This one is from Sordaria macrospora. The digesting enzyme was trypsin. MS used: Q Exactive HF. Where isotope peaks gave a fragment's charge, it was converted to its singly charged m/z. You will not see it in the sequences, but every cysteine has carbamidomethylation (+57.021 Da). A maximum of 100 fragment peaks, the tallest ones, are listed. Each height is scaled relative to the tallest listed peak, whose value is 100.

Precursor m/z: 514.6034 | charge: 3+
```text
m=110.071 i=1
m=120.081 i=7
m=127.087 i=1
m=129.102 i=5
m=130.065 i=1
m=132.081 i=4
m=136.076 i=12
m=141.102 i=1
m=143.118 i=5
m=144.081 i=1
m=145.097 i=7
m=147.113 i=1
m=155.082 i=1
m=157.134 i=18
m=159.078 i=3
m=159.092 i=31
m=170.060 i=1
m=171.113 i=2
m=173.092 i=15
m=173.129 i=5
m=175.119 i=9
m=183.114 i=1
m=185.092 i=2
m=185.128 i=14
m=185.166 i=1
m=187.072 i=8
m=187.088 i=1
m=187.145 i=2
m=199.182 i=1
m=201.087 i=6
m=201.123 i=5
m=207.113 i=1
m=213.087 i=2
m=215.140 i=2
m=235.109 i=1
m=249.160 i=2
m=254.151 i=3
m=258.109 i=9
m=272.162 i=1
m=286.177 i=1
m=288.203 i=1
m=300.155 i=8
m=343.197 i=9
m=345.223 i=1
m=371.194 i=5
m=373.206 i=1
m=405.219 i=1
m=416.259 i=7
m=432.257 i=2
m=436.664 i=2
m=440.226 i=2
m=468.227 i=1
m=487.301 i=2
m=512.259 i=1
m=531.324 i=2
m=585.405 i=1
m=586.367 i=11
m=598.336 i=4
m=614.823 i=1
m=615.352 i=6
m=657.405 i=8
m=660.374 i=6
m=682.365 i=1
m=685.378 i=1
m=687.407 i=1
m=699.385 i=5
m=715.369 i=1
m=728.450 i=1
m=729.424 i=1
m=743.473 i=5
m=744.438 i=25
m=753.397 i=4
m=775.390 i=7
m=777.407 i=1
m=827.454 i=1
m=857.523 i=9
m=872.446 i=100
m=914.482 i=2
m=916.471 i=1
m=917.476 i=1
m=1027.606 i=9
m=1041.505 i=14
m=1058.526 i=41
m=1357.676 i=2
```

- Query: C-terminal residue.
  R (arginine).

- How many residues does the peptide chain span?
  Number of residues: 13.

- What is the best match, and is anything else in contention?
  IAEGIWPDEVKER [99%]

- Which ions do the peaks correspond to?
  y7 872.446, y8 1058.526, immonium W 159.092, a2 157.134, int(AE-CO) 173.092, b2 185.128, y8-NH3 1041.505, y1 175.119, int(AEG) 258.109, a4 343.197, int(EGI) 300.155, int(EG) 187.072, y6 775.390, int(AE) 201.087, int(GI-CO) 143.118, b4 371.194, int(EG-CO) 159.078, int(PD) 213.087, y11 1357.676, int(GI) 171.113, y4 531.324, y3 432.257, int(PD-CO) 185.092, y10++ 614.823, a3 286.177

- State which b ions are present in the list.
  b2 and b4.

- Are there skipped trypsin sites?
  1, after K11.

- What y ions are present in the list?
  y1, y3, y4, y6, y7, y8, y10 and y11.

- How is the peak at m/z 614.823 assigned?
  It is y10++ at m/z 614.823: the last 10 residues (GIWPDEVKER), charge 2+.